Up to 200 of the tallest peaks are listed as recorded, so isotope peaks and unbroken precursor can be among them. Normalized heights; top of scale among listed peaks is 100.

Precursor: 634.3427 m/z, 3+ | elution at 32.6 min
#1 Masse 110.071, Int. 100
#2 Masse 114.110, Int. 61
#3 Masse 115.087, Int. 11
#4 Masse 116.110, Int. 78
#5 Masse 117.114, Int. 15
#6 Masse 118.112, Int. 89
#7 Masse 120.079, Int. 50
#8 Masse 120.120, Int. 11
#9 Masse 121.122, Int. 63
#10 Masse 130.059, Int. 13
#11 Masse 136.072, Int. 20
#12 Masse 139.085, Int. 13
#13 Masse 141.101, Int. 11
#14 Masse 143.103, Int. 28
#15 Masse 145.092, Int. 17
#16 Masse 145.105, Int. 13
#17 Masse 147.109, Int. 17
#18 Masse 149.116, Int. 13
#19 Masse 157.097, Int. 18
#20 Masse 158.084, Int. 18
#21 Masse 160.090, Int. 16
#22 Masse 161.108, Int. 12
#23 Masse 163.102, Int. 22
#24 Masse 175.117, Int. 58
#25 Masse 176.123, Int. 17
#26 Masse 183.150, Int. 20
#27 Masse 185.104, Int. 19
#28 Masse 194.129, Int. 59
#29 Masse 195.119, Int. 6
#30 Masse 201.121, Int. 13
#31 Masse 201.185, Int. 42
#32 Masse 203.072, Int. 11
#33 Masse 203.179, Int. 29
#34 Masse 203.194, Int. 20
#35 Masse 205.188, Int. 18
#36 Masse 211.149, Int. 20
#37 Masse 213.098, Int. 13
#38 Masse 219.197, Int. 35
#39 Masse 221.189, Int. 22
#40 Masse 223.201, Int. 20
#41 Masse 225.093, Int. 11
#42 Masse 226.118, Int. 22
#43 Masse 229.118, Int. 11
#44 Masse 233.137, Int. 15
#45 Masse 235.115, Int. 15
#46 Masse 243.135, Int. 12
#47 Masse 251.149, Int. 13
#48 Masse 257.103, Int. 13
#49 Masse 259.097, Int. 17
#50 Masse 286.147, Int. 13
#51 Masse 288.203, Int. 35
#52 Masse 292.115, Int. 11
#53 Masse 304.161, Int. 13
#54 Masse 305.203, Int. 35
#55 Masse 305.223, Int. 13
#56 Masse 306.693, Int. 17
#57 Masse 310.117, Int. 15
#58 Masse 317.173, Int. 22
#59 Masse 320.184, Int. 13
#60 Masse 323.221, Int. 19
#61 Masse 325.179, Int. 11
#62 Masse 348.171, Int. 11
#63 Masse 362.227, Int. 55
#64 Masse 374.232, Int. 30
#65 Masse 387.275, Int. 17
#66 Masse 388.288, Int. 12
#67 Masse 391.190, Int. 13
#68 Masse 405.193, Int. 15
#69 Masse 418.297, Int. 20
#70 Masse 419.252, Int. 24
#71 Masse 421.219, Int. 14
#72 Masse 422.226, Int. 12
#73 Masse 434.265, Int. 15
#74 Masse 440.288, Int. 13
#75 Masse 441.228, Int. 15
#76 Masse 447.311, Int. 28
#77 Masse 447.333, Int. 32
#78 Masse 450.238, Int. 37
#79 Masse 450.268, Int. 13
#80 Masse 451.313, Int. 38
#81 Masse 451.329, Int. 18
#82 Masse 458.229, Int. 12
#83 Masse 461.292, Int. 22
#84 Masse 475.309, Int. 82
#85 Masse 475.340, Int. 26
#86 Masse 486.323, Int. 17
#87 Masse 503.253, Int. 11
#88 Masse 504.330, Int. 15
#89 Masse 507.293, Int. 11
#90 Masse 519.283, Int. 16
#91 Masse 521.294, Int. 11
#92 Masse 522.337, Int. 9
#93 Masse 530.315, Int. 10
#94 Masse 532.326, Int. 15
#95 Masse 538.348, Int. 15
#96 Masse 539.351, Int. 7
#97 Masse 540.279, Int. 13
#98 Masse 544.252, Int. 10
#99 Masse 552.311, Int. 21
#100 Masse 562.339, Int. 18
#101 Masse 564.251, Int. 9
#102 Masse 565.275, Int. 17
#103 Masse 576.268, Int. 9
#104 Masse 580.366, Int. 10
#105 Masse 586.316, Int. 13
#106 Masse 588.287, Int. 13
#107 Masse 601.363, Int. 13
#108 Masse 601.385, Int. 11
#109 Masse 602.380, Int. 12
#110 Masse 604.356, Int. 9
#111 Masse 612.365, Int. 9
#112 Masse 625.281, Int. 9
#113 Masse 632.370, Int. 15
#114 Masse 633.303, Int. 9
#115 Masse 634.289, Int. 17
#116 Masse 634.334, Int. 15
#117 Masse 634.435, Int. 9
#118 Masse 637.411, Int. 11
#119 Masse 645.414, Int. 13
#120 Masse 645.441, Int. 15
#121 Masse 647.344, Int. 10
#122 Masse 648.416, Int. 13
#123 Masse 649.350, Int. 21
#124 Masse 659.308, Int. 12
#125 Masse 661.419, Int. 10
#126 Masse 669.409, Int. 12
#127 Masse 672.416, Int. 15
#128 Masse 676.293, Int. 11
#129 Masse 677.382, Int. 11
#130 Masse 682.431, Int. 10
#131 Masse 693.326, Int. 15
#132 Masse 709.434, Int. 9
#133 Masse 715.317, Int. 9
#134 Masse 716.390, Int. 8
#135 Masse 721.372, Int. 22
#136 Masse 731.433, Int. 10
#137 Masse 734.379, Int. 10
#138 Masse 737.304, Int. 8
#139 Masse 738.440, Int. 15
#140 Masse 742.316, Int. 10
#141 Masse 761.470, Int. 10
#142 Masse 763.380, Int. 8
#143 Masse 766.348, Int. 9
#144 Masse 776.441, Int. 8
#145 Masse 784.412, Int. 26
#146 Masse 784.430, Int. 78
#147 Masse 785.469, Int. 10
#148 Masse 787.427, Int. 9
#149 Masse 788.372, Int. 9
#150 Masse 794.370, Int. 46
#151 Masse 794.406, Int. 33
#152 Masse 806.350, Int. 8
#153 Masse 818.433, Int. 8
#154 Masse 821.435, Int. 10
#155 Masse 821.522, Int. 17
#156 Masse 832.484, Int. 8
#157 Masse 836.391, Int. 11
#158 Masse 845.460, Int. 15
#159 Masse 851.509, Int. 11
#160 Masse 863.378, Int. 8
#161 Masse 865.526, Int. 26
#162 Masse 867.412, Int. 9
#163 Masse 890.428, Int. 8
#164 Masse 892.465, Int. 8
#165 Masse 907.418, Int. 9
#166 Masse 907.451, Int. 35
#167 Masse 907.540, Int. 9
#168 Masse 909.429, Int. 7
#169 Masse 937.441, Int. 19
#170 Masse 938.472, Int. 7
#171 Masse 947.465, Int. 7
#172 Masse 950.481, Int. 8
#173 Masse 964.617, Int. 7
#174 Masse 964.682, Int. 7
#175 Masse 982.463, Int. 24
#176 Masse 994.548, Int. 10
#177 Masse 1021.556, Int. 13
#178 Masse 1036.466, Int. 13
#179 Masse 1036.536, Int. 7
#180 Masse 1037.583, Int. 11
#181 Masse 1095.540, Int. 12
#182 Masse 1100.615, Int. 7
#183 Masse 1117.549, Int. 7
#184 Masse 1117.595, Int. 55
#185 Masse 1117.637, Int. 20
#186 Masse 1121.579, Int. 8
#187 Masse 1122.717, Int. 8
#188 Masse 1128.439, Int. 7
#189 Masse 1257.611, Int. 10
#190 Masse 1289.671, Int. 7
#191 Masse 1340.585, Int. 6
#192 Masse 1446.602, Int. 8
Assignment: (+304.21)-GLHGDPLLTQDFQR
Assignment confidence: firm, 99%
Close rivals: none found
Molecular formula: C77[13C]7H133N24[15N]O25
Error: -2.5 ppm
Share of listed intensity explained: 29%
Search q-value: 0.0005
Observed mass: 1900.006 Da
Order not shown by the fragments: G4-D5, P6-L7, F12-Q13
Ions assigned:
175.117,y1+
450.238,y3+
565.275,y4+
693.326,y5+
794.370,y6+
907.451,y7+
1117.595,y9+
362.227,b1+
475.309,b2+
612.365,b3+
306.693,b3++
784.430,b5+
994.548,b7+
286.147,y2-NH3+
676.293,y5-NH3+
890.428,y7-NH3+
447.311,a2+
634.334,parent+++
110.071,immonium H
114.110,reporter
116.110,reporter
117.114,reporter
118.112,reporter
120.120,reporter
121.122,reporter

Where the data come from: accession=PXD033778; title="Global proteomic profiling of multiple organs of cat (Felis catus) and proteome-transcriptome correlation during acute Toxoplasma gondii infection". Species: Felis catus. Sample conditions: time: 7 days post-infection. Cleavage enzyme: trypsin. Mass spectrometer: TripleTOF 5600.